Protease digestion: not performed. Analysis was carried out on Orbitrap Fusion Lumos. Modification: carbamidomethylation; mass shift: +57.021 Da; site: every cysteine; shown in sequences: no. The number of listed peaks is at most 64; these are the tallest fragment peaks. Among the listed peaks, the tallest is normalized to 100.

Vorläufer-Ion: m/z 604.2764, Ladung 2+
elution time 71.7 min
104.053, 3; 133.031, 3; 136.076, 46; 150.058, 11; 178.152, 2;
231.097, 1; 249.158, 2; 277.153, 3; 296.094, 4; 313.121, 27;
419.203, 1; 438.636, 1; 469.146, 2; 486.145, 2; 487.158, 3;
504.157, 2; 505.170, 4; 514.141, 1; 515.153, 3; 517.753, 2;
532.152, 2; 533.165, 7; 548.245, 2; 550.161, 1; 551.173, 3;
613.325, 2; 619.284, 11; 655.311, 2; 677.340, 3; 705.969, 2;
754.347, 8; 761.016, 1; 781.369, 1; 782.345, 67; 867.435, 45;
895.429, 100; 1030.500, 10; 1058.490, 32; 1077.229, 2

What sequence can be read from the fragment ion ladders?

The precursor appears at m/z 604.2764 with charge 2+; its neutral mass is 1206.538 Da.

Starting from a proton (1.007), the b series reads from the N-terminus:
b? 419.203: +418.196 = a stretch that the mass alone does not identify
b? 548.245: +129.042 = E
b? 619.284: +71.039 = A
b? 782.345: +163.061 = Y
b? 895.429: +113.084 = L/I
b? 1058.490: +163.061 = Y
Mass difference, last b ion to MH+ minus H2O: 131.04 = M

Together the steps give <418.196>EAYLYM, with each open stretch written as its mass. Read L as L or I.

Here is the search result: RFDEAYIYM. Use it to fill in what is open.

418.196: RFD, 418.196 by calculation
The whole peptide comes to 1206.538 Da, against 1206.538 measured.

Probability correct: 0.99
Fragment matches: 150.058 = y1, 313.121 = y2, 419.203 = b3, 548.245 = b4, 619.284 = b5, 782.345 = b6, 895.429 = b7, 1058.490 = b8, 754.347 = a6, 867.435 = a7, 1030.500 = a8, 249.158 = int(YI-CO), 277.153 = int(YI), 104.053 = immonium M, 136.076 = immonium Y